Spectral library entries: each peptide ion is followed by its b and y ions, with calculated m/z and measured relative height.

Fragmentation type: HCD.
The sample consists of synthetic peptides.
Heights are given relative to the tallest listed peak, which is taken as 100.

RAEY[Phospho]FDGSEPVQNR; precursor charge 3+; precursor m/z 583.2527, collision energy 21
175.119 1 y1
289.162 5 y2
307.174 83 y5^2
371.696 5 y6^2
417.220 7 y3
431.660 2 b6^2
443.723 2 y8^2
460.171 5 b7^2
503.687 8 b8^2
516.289 4 y4
568.208 7 b9^2
600.218 9 b4
613.342 100 y5
742.384 9 y6
747.286 6 b5
829.416 2 y7
862.313 9 b6
919.335 22 b7
1006.367 9 b8
1135.409 31 b9

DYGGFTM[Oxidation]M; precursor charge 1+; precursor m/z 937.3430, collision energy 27
150.058 3 y1
279.098 5 b2
297.094 65 y2
336.119 7 b3
393.140 24 b4
398.141 100 y3
540.209 17 b5
545.210 14 y4
602.231 8 y5
641.257 41 b6
659.253 21 y6
788.292 13 b7
822.316 3 y7

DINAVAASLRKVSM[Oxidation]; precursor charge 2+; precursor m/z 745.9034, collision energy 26
166.053 12 y1
253.085 25 y2
343.161 38 b3
414.198 88 b4
489.774 12 y9^2
513.267 25 b5
584.304 12 b6
619.864 38 b12^2
631.848 62 y12^2
663.380 12 b13^2
688.390 25 y13^2
836.466 25 y7
907.503 38 y8
978.540 100 y9
1077.609 38 y10
1238.722 12 b12

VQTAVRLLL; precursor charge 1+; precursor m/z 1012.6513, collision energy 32
228.134 39 b2
329.182 36 b3
400.219 49 b4
499.287 29 b5
514.371 28 y4
613.440 10 y5
655.389 100 b6
684.477 16 y6
768.473 31 b7
785.524 13 y7
881.557 72 b8

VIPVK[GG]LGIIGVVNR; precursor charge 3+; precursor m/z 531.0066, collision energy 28
213.160 16 b2
244.153 1 y4^2
272.664 1 y5^2
289.162 3 y2
329.206 8 y6^2
388.230 11 y3
487.299 7 y4
544.320 49 y5
591.870 6 y10^2
641.404 2 y11^2
657.404 15 y6
689.930 100 y12^2
770.488 2 y7
827.510 10 y8
934.608 2 b8
940.594 7 y9
1182.732 3 y10

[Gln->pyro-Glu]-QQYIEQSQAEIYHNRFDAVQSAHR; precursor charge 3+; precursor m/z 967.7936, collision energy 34
175.119 50 y1
240.098 57 b2
312.178 8 y2
403.161 100 b3
516.245 25 b4
598.306 6 y5
645.288 6 b5
650.829 16 y11^2
697.374 6 y6
719.358 22 y12^2
768.411 45 y7
800.890 34 y13^2
857.432 34 y14^2
883.438 8 y8
921.953 25 y15^2
957.472 35 y16^2
1021.501 24 y17^2
1030.506 13 y9
1065.017 74 y18^2
1129.047 40 y19^2
1193.568 70 y20^2